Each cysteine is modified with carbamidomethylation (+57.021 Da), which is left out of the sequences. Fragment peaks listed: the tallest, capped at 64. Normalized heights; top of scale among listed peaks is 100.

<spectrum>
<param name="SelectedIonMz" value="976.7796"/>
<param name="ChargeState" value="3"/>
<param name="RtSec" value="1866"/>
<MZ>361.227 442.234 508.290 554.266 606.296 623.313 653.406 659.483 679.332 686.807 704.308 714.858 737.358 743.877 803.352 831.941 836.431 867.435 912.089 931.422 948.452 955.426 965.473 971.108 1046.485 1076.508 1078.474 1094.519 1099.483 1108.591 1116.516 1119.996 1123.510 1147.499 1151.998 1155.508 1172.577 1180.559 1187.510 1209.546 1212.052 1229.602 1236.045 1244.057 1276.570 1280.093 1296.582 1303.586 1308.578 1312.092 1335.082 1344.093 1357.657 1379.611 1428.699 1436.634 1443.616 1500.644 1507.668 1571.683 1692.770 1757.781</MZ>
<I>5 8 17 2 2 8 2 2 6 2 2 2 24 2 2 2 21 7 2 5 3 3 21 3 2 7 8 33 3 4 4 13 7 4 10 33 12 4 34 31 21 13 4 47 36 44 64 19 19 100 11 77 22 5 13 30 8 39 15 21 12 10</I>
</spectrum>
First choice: LQAEIAM[+15.9949]RQDGQAGM[+15.9949]SDEEVNDFVSR (confidence 0.99)
Elemental formula: C118H190N36O47S2
Calculated mass: 2927.3026 Da
Precursor error: +4.9 ppm
Explained intensity: 85%
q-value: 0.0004
Observed mass: 2927.317 Da
Order not shown by the fragments: L1-Q2, R8-D10, V24-R26
Labelled peaks:
1312.092 → y24-CH4SO^2
1344.093 → y24^2
1296.582 → y11
1244.057 → y22^2
1500.644 → y13
1276.570 → y23-CH4SO^2
1187.510 → y21^2
1155.508 → y21-CH4SO^2
1094.519 → y9
1209.546 → y10
1436.634 → y13-CH4SO
737.358 → y6
1357.657 → b12
1212.052 → y22-CH4SO^2
836.431 → y7
965.473 → y8
1571.683 → y14
1308.578 → y23^2
508.290 → y4
1507.668 → y14-CH4SO
1428.699 → b13
1229.602 → b11
1119.996 → y20-CH4SO^2
1172.577 → b10
1335.082 → y24-H2O^2
1151.998 → y20^2
1078.474 → y19^2
623.313 → y5
442.234 → b4
1443.616 → y12
1076.508 → y9-H2O
679.332 → b12^2
1379.611 → y12-CH4SO
361.227 → y3
948.452 → y8-NH3
971.108 → precursor-NH3^3
714.858 → b13^2
606.296 → y5-NH3

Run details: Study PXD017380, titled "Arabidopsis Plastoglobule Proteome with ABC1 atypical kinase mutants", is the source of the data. The sample comes from Arabidopsis thaliana. Experimental condition: strain: Col-0; time: 2.5 weeks growth; medium: soil, 16 hour photoperiod. Peptides were generated by digestion with trypsin. The measurements were made on Q Exactive.